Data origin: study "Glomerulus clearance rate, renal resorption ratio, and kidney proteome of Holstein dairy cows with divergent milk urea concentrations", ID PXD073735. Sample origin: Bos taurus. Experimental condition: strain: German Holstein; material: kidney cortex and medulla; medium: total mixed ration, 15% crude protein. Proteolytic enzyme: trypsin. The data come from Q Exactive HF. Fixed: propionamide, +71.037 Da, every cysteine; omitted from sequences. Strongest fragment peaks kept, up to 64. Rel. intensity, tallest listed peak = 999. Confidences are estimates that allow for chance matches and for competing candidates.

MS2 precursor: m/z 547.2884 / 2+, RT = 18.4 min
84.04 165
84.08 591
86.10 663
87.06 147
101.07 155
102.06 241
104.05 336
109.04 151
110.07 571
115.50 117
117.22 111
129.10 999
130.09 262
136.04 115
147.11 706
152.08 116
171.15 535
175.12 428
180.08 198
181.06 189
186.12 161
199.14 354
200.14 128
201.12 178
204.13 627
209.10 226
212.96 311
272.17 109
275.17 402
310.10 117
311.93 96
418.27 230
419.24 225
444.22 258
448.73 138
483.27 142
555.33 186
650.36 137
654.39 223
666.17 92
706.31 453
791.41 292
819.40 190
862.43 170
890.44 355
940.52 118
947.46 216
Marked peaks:
imm. K-17 84.08
imm. L/I 86.10
imm. M 104.05
y1-18 129.10
y1-17 130.09
y1 147.11
y2-18 186.12
y2 204.13
y3 275.17
b4 444.22
y6 650.36
b6 706.31
a7 791.41
b7 819.40
b8 890.44
b9 947.46
Proposed peptides:
- RATDVM[Dioxidation]IAGK: very likely, 90%
Elemental formula: C44H80N14O16S | Cleavages seen: 5 of 9 | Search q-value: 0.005 | Protein: Adenosylhomocysteinase (AHCY, Q3MHL4) | Protein positions: 205-214 | Organism: Bos taurus | Measured neutral mass: 1092.562 Da | Order not fixed by the main ion series: R1-D4, V5-M6